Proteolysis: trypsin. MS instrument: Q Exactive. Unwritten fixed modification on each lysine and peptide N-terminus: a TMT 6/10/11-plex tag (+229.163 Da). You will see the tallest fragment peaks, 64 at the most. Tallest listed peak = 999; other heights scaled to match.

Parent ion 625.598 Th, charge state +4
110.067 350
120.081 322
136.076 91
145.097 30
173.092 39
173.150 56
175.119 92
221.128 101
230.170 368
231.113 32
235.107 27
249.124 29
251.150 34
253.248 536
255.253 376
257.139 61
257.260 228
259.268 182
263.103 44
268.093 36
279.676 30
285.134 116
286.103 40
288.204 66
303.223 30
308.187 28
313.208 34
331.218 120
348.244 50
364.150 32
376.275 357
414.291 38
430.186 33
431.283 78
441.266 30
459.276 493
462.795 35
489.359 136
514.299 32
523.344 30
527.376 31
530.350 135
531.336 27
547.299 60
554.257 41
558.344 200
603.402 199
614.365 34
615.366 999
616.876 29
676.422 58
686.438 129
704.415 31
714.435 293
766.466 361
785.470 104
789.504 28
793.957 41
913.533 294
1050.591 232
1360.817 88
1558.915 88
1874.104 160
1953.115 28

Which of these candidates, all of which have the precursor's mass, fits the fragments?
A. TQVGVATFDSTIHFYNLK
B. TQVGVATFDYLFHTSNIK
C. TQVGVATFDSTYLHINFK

TQVGVATFDSTIHFYNLK, listed as A. Matched b and y ions stand at 12 for A, 9 for B and 8 for C.

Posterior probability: 0.99
What each peak is: imm. F (120.081); imm. Y (136.076); internal AT-CO (145.097); internal AT (173.092); internal TF-CO (221.128); whole tag (230.170); internal TF-H2O (231.113); internal FD-CO (235.107); internal TF (249.124); internal IH (251.150); internal HF-CO (257.139); internal FD (263.103); internal HF (285.134); a1 (303.223); b1 (331.218); internal TFD (364.150); y1 (376.275); a2 (431.283); b2-H2O (441.266); b2 (459.276); y2 (489.359); a3 (530.350); b3 (558.344); y3 (603.402); b4 (615.366); a5 (686.438); b5 (714.435); y4 (766.466); b6 (785.470); y5 (913.533); y6 (1050.591)